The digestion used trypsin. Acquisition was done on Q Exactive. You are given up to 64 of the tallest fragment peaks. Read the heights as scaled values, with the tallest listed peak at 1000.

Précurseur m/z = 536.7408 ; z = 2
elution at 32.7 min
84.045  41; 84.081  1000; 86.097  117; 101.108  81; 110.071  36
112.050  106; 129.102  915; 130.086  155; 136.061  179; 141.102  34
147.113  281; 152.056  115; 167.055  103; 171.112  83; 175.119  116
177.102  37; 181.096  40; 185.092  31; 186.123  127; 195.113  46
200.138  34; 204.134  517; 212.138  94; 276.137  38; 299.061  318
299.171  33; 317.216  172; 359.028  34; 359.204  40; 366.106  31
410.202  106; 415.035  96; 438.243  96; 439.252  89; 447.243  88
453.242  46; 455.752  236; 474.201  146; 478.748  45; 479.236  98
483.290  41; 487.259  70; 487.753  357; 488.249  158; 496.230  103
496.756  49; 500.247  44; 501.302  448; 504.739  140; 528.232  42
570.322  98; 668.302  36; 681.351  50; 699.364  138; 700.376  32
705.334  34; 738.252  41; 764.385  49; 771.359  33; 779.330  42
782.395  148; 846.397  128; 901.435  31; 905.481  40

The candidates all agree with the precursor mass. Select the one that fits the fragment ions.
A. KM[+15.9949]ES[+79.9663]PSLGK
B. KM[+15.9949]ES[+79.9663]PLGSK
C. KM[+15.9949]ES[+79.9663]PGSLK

A = KM[+15.9949]ES[+79.9663]PSLGK.

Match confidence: 0.99
Matched peaks: 147.113 [y1] | 204.134 [y2] | 317.216 [y3] | 501.302 [y5] | 668.302 [y6] | 276.137 [b2] | 129.102 [y1-H2O] | 130.086 [y1-NH3] | 186.123 [y2-H2O] | 483.290 [y5-H2O] | 570.322 [y6-H3PO4] | 699.364 [y7-H3PO4] | 779.330 [y7-H2O] | 846.397 [y8-H3PO4] | 212.138 [b2-CH4SO] | 474.201 [b4-H3PO4] | 738.252 [b6-H2O] | 101.108 [a1] | 487.753 [precursor-H3PO4(2+)] | 504.739 [precursor-CH4SO(2+)] | 528.232 [precursor-NH3(2+)] | 84.045 [immonium E-H2O] | 84.081 [immonium K-NH3] | 86.097 [immonium L/I]